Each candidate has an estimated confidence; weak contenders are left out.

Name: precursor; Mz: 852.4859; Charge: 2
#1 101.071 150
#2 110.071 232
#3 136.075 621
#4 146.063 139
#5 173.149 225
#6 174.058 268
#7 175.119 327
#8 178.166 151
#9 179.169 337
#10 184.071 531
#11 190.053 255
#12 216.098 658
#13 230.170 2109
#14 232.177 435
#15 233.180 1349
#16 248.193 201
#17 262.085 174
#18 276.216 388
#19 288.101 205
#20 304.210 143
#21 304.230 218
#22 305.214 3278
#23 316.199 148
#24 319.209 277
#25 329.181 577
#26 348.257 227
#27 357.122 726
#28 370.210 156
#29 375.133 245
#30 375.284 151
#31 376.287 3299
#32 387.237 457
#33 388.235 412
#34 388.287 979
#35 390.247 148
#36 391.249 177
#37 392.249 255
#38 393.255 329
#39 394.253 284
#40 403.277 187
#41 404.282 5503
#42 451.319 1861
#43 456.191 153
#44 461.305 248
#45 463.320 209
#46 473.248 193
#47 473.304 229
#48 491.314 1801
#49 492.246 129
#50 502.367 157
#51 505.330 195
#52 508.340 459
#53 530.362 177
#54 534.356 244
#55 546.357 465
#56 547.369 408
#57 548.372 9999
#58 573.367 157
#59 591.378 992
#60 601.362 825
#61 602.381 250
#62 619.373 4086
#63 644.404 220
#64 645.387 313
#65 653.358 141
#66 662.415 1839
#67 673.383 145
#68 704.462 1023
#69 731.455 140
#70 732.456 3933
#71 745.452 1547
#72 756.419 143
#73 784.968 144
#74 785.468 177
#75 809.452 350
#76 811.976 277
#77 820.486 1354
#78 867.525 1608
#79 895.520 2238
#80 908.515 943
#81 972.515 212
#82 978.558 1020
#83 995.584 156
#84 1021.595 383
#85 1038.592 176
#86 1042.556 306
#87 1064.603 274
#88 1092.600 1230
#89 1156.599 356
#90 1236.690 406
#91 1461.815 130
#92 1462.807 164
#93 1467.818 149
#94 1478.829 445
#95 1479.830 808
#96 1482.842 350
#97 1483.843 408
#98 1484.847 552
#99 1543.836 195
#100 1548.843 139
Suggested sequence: (+304.21)-VSQLYM(+15.99)NPK(+304.21)
Confidence in the match: near certain, 99%
Runners-up: none close
Elemental formula: C64[13C]14H128N14[15N]4O21S
Calculated monoisotopic mass: 1702.9573 Da
Bonds covered: 8 of 8
Source protein: Glycogen phosphorylase, liver form (PYGL, P06737)
Position in protein: 788-796
Organism: Homo sapiens
Observed mass: 1702.957 Da
Ions assigned: y2 at 548.37, b1 at 404.28, b3 at 619.37, b4 at 732.46, a1 at 376.29, intact tag at 305.21, b5 at 895.52, y1 at 451.32, y3 at 662.42, b2 at 491.31, a5 at 867.53, y4-CH4SO at 745.45, precursor-CH4SO++ at 820.49, b7-CH4SO at 1092.60, a4 at 704.46, b6-CH4SO at 978.56, a3 at 591.38, y5-CH4SO at 908.52, b3-H2O at 601.36, int(SQ) at 216.10, imm. Y at 136.08, int(SQL) at 329.18, y8-CH4SO at 1236.69, y6-CH4SO at 1021.60, b7 at 1156.60, y4 at 809.45, y3-NH3 at 645.39, b6 at 1042.56, b2-H2O at 473.30, y3-H2O at 644.40, y5 at 972.52, a2 at 463.32, y2-H2O at 530.36, int(M(+15.99)N) at 262.09, imm. Q at 101.07, int(SQLY) at 492.25

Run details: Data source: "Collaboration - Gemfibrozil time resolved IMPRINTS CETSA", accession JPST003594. Material from Homo sapiens was analysed. Sample conditions: strain: PC3; fraction: 18. The enzyme used for digestion was trypsin. The fragmentation method was HCD, and the measurements were made on Q Exactive.